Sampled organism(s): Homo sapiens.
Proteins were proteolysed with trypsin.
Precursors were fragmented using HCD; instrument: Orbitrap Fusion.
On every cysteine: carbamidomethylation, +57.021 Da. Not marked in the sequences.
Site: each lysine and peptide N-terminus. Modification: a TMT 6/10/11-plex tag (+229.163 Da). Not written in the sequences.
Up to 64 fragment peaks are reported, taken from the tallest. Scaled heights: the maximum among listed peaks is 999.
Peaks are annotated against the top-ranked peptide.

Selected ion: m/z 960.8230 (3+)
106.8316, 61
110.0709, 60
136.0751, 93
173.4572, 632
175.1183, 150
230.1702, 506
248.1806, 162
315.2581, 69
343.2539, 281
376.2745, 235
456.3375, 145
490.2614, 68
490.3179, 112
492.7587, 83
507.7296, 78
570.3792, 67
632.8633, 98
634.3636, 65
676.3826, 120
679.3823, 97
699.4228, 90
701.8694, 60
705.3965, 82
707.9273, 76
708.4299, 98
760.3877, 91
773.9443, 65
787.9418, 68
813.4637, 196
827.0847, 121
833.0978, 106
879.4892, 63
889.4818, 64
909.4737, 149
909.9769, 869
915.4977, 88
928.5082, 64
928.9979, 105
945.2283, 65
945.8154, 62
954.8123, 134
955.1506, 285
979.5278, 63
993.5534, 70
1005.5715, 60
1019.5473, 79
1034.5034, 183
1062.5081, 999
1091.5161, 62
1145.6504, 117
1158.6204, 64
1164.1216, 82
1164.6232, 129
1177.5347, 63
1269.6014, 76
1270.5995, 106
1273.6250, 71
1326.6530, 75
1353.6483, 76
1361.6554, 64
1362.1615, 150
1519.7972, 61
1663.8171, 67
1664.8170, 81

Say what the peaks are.
1062.5081 (y7); 909.9769 (b11++); 230.1702 (tag ion); 955.1506 (precursor-NH3+++); 343.2539 (b1); 376.2745 (y1); 813.4637 (b5); 1034.5034 (y13++); 456.3375 (b2); 954.8123 (precursor-H2O+++); 676.3826 (y4); 490.3179 (y2); 708.4299 (b8++ isotope); 699.4228 (b4); 1269.6014 (y17++); 707.9273 (b8++); 315.2581 (a1); 787.9418 (b9++); 570.3792 (b3); 1177.5347 (y8); 1091.5161 (y14++)

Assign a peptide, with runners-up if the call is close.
{"LLNENPFKCEDPCEGENK": "near certain"}